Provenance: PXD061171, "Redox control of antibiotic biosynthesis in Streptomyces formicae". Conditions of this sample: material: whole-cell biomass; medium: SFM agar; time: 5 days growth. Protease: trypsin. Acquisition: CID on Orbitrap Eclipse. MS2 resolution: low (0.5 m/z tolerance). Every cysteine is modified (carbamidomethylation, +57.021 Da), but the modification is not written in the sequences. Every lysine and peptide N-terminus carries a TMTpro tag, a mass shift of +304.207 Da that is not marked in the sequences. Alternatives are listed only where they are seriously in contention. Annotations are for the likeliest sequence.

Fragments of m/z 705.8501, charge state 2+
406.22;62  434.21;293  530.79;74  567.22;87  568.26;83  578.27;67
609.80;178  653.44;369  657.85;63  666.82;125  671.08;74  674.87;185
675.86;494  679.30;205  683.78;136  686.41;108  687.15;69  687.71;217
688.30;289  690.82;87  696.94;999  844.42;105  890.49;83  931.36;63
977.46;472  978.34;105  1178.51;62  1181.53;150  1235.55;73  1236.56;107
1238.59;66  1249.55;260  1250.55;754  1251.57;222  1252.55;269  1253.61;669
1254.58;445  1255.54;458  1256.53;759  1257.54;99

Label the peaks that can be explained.
y5 (567.22) | y8 (890.49) | y9 (977.46) | b1 (434.21) | b3 (578.27) | b5 (844.42) | b6 (931.36) | b9 (1236.56) | y6-H2O (686.41) | y6-NH3 (687.15) | b7-H2O++ (530.79) | a1 (406.22) | a4 (679.30) | precursor-H2O++ (696.94) | y9 isotope (978.34)

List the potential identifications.
- ESGEHSFGTR [99%]